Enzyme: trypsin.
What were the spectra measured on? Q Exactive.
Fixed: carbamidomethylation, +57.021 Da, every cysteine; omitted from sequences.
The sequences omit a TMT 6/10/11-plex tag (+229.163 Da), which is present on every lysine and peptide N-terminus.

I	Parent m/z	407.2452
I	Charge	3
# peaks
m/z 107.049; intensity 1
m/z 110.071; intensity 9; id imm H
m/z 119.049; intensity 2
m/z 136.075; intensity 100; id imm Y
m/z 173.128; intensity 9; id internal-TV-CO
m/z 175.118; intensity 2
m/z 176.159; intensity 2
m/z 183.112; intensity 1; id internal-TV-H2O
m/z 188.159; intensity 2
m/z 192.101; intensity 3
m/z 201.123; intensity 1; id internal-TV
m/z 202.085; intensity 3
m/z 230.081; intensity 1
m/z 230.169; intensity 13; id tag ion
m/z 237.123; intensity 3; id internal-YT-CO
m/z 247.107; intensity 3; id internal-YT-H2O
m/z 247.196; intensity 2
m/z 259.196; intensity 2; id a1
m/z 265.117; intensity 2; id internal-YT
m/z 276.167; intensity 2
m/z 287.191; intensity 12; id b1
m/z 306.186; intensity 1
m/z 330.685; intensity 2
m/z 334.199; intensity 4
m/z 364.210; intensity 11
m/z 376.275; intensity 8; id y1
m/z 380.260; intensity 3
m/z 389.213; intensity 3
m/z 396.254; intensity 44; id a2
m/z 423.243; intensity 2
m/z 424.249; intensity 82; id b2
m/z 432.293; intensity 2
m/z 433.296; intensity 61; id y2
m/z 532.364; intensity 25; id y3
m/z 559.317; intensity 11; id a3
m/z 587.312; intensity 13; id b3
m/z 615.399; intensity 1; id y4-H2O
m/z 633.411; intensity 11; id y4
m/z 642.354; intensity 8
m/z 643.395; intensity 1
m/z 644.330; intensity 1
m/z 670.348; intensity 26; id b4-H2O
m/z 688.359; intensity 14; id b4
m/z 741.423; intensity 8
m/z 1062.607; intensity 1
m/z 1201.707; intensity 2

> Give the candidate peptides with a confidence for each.
* GHYTVGK, high

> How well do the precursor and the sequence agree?
The calculated value is m/z 407.2448, and the resulting error is +0.9 ppm.